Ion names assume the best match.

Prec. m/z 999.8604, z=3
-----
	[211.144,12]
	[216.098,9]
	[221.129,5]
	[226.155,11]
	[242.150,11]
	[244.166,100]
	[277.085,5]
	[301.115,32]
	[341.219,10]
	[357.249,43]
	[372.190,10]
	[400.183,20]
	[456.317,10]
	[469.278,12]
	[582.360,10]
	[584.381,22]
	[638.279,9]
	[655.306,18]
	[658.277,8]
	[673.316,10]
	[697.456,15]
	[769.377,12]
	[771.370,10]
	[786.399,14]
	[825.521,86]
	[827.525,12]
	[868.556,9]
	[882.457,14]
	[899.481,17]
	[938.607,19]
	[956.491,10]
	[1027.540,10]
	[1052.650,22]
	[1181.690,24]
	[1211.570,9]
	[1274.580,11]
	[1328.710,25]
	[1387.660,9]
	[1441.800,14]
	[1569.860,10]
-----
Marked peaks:
244.166 y2+ +PK
357.249 y3+ +L
456.317 y4+ +V
584.381 y5+ +Q
697.456 y6+ +I
825.521 y8+ +GA
938.607 y9+ +I
1052.650 y10+ +N
1181.690 y11+ +E
1328.710 y12+ +M[Oxidation]
1441.800 y13+ +L
1569.860 y14+ +Q
301.115 b3+ +NEG
400.183 b4+ +V
673.316 b7+ +SSV
786.399 b8+ +L
899.481 b9+ +L
956.491 b10+ +G
1027.540 b11+ +A
226.155 y2-H2O+
655.306 b7-H2O+
769.377 b8-NH3+
882.457 b9-NH3+
216.098 a2+
372.190 a4+
211.144 LP internal
242.150 QL internal
277.085 M[Oxidation]E internal
341.219 IQV internal
Proposed sequence: NEGVSSVLLGASNAEQLM[Oxidation]ENIGAIQVLPK
Match probability: 0.99
Modifications: oxidation on M18 | Precursor mass error: +3.5 ppm | Matched intensity: 86% | Bonds covered: 19 of 28 | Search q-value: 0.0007 | Order not fixed by the main ion series: N1-G3, S5-V7, S12-E15, G22-A23, P28-K29

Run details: The sample was prepared from Mus musculus. Recorded for this sample: material: brain. Protein digestion was performed with trypsin. Measured on Q Exactive.